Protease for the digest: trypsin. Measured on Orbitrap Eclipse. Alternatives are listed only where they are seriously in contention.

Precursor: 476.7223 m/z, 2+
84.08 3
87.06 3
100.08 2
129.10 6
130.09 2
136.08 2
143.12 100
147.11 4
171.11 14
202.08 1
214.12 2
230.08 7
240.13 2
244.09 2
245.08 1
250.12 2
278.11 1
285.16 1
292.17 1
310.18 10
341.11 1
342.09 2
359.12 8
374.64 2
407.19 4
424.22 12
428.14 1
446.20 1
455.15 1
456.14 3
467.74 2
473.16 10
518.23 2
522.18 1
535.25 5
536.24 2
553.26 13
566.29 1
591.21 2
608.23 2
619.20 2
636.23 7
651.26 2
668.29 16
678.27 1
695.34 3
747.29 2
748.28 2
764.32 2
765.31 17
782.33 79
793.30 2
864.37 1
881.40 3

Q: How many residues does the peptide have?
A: 8 amino acid residues.

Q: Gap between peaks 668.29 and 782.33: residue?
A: The separation is 114.04, consistent with asparagine (N) at residue mass 114.04.

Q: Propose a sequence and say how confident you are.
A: AVNDENYK (confident, 99%)

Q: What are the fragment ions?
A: 147.11 -> y1 | 310.18 -> y2 | 424.22 -> y3 | 553.26 -> y4 | 668.29 -> y5 | 782.33 -> y6 | 881.40 -> y7 | 171.11 -> b2 | 285.16 -> b3 | 129.10 -> y1-H2O | 130.09 -> y1-NH3 | 292.17 -> y2-H2O | 407.19 -> y3-NH3 | 535.25 -> y4-H2O | 536.24 -> y4-NH3 | 651.26 -> y5-NH3 | 764.32 -> y6-H2O | 765.31 -> y6-NH3 | 864.37 -> y7-NH3 | 143.12 -> a2 | 202.08 -> internal ND-CO | 214.12 -> internal VN | 230.08 -> internal ND | 244.09 -> internal EN | 245.08 -> internal DE | 250.12 -> internal NY-CO | 278.11 -> internal NY | 341.11 -> internal NDE-H2O | 359.12 -> internal NDE | 473.16 -> internal NDEN | 522.18 -> internal DENY | 84.08 -> imm K-NH3 | 87.06 -> imm N | 136.08 -> imm Y

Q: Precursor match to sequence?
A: That is an error of +0.3 ppm, since the calculated m/z is 476.7222.